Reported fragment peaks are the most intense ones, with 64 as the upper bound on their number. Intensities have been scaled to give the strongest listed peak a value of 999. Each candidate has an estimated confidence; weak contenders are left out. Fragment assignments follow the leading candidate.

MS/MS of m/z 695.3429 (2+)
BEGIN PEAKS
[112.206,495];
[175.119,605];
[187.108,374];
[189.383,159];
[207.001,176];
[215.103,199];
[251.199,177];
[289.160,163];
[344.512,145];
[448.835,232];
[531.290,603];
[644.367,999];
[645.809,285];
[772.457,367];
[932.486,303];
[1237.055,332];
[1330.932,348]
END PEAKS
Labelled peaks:
175.119  y1
289.160  y2
531.290  y4
644.367  y5
772.457  y6
932.486  y7
645.809  y10++
215.103  b2
187.108  a2
Proposed peptide: VDENC(cam)KIEINR
How sure: almost certain, 99%
Also possible: none
Formula: C56H96N18O21S; Calculated mass: 1388.6718 Da; Mass error: -0.4 ppm; Matched intensity: 65%; Bond coverage: 8 of 10; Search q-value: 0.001; Protein: Sec translocon accessory complex subunit YajC (yajC, S6A4V4); Neutral mass: 1388.671 Da; Stretches of unproven order: E3-N4, E8-I9

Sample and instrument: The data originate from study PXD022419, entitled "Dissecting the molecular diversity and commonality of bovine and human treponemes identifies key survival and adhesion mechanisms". Sample conditions: organism: Treponema pedis; material: cell pellet. The digesting enzyme was trypsin. Spectra from Q Exactive.